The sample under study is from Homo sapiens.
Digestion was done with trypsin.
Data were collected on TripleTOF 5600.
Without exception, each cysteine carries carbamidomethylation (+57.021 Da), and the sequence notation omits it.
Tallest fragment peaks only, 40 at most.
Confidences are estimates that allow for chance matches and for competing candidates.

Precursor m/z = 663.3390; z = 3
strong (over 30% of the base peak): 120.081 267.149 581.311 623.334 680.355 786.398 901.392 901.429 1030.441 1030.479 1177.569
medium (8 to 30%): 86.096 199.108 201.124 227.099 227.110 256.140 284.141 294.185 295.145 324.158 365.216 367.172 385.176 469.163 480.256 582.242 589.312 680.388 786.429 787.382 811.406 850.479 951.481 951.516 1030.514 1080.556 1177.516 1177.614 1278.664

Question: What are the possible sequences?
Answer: LSPEPWTPETGLVTDAFK (very strong)

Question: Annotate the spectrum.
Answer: 86.096 [immonium L/I] | 120.081 [immonium F] | 201.124 [b2+] | 294.185 [y2+] | 324.158 [internal PEP] | 365.216 [y3+] | 385.176 [internal PETG] | 589.312 [y11++] | 680.355 [y6+] | 811.406 [b7+] | 850.479 [y8+] | 951.516 [y9+] | 1080.556 [y10+] | 1177.569 [b11-H2O+] | 1177.614 [y11+] | 1278.664 [y12+]

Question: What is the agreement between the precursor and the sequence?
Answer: The mass error is +0.7 ppm, as the calculated m/z is 663.3386.

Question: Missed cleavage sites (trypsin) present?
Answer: There are none.

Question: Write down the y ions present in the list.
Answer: y2, y3, y6, y8, y9, y10, y11 and y12.

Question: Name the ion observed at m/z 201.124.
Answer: The ion observed at m/z 201.124 is b2+. It represents the first 2 residues (LS), charge 1+.